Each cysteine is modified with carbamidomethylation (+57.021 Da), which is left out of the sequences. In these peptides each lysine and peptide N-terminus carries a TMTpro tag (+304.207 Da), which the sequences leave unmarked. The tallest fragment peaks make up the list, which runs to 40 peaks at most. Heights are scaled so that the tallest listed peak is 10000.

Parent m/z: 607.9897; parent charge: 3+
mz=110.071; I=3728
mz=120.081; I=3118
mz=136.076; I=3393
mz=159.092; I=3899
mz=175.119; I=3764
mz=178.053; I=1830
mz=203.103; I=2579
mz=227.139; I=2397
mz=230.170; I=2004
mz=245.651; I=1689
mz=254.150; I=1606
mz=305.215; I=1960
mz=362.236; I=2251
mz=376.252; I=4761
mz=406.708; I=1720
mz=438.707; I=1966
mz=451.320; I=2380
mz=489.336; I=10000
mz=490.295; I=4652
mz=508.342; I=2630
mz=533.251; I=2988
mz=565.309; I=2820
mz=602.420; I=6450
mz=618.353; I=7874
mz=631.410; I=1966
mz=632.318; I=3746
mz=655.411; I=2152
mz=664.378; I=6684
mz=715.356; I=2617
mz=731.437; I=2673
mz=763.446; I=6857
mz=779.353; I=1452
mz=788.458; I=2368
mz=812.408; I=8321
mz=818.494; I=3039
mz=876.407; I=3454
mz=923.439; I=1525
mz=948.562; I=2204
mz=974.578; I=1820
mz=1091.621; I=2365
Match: AILTDQPM[Oxidation]VCTPR [almost certain]
Modifications: oxidation on M8
Molecular formula: C71[13C]7H133N19[15N]2O24S2
Theoretical neutral mass: 1820.9449 Da
Explained intensity: 41%
Backbone bonds with an ion: 9 of 12
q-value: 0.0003
Protein: Retinol dehydrogenase 10 (Rdh10, Q8VCH7)
Residues: 279-291
Taxon: Mus musculus
Neutral mass: 1820.947 Da
Assignments: 489.34 b2, 812.41 y7-CH4SO, 602.42 b3, 376.25 b1, 175.12 y1, 632.32 y5, 876.41 y7, 818.49 b5, 533.25 y4, 715.36 y6-CH4SO, 438.71 y7++, 305.22 cleaved tag, 406.71 y7-CH4SO++, 779.35 y6

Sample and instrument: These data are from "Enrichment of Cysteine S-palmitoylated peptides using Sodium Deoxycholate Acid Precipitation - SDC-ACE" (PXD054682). Species listed for the study: Acyrthosiphon pisum and Mus musculus. Conditions of this sample: material: tissue membrane protein fraction (pooled TMT mix of six tissues); tmt channels: kidney, heart, brain, liver, brown adipose tissue, white adipose tissue (2 replicates each), tissue mixture; extract: SDC-ACE enriched de-palmitoylated peptides; method: TMTpro labelling, high pH RP fractionation, Orbitrap Exploris 480, HCD; fraction: high pH fraction 05. The sample was digested using trypsin. Note that fragmentation was by HCD.